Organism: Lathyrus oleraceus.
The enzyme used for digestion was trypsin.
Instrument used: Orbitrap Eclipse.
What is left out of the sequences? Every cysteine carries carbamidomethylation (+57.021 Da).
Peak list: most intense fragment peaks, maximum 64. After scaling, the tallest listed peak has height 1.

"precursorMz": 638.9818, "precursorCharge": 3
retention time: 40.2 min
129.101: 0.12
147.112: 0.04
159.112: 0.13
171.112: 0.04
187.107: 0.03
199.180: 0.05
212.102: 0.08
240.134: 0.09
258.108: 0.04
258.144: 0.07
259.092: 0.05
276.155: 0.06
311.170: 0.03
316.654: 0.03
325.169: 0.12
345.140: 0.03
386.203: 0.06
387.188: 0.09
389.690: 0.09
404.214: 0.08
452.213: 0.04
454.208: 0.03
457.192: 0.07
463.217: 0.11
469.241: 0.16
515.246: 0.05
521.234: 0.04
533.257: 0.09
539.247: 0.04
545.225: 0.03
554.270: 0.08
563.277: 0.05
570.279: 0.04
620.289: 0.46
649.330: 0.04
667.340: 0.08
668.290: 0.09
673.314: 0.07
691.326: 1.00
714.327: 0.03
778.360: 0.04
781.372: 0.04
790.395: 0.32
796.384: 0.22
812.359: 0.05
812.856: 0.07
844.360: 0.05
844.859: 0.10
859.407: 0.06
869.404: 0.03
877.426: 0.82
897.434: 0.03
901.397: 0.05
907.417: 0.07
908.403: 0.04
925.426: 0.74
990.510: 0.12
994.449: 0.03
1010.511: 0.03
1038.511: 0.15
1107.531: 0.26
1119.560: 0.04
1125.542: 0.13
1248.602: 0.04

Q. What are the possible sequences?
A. KEPNPTEEISVASEQEK (prob. 0.99)

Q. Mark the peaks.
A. 691.326 y6, 877.426 y8, 925.426 b8, 620.289 y5, 790.395 y7, 1107.531 b10-H2O, 796.384 b7, 469.241 b4, 1038.511 b9, 1125.542 b10, 159.112 internal SV-CO, 990.510 y9, 129.101 y1-H2O, 325.169 b6-H2O^2, 463.217 b8^2, 389.690 b7-H2O^2, 668.290 internal PNPTEE, 240.134 b2-H2O, 533.257 y4, 387.188 y3-NH3, 404.214 y3, 667.340 b6, 212.102 internal PN, 554.270 b10-H2O^2, 258.144 b2, 907.417 b8-H2O, 457.192 internal PTEE, 673.314 y6-H2O, 276.155 y2, 386.203 y3-H2O, 563.277 b10^2, 259.092 internal EE, 515.246 y4-H2O, 171.112 internal VA, 539.247 internal PNPTE, 1119.560 y10, 258.108 internal EQ, 570.279 internal PTEEI, 147.112 y1, 908.403 b8-NH3, 452.213 b4-NH3, 649.330 b6-H2O, 1248.602 y11, 345.140 internal SEQ, 454.208 b8-H2O^2, 187.107 internal SV, 897.434 a8, 1010.511 a9